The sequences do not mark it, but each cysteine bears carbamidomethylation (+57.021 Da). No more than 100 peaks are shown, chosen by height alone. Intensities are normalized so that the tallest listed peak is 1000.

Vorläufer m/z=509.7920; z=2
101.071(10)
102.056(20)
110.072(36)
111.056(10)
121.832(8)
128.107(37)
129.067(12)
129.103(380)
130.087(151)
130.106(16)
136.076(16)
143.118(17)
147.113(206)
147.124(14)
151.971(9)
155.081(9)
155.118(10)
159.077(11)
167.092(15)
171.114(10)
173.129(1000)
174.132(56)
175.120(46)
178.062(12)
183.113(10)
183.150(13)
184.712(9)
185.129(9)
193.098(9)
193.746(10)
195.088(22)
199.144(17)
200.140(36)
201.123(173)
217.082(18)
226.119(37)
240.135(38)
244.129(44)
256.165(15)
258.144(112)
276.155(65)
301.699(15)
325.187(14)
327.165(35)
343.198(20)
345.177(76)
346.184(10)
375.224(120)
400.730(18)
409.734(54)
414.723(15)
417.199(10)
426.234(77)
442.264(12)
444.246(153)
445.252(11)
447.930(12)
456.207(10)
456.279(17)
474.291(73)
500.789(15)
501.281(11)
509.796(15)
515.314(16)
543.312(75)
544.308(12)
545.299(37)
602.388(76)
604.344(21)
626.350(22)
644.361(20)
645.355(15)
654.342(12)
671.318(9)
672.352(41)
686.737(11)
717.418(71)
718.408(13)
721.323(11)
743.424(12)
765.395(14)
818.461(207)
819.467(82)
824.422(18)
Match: SLTDKVVEK, 0.99
Calculated mass: 1017.5706 Da
Error: -1.2 ppm
Matched intensity: 80%
Backbone bonds with an ion: 7 of 8
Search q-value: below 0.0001
Protein match: Hydroxymethylglutaryl-CoA synthase (NCU03922, Q1K5Z3)
Position in protein: 300-308
Marked peaks:
- 102.056: imm E
- 129.103: y1-H2O
- 130.087: y1-NH3
- 130.106: y1-H2O 13C
- 147.113: y1
- 173.129: a2
- 174.132: a2 13C
- 183.113: b2-H2O
- 199.144: int VV
- 201.123: b2
- 217.082: int TD
- 244.129: int DK
- 258.144: y2-H2O
- 276.155: y2
- 301.699: y5^2
- 327.165: int TDK-H2O
- 343.198: int DKV
- 345.177: int TDK
- 346.184: int TDK 13C
- 375.224: y3
- 400.730: y7-H2O^2
- 409.734: y7^2
- 417.199: b4
- 442.264: int DKVV
- 444.246: int TDKV
- 445.252: int TDKV 13C
- 456.279: y4-H2O
- 474.291: y4
- 500.789: precursor-H2O^2
- 501.281: precursor-NH3^2
- 509.796: precursor^2
- 545.299: b5
- 602.388: y5
- 626.350: b6-H2O
- 644.361: b6
- 717.418: y6
- 743.424: b7
- 818.461: y7
- 819.467: y7 13C

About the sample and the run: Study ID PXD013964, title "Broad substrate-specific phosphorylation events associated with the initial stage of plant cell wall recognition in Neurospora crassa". The sample derives from Neurospora crassa. Experimental condition: strain: FGSC 2489; genotype: wild type; medium: Vogel's salts, pre-grown on 2% sucrose; treatment: D-galacturonic acid + L-rhamnose; dose: 1 mM each; time: 2 minute. The protein sample was treated with trypsin for digestion. Acquisition was done on Q Exactive.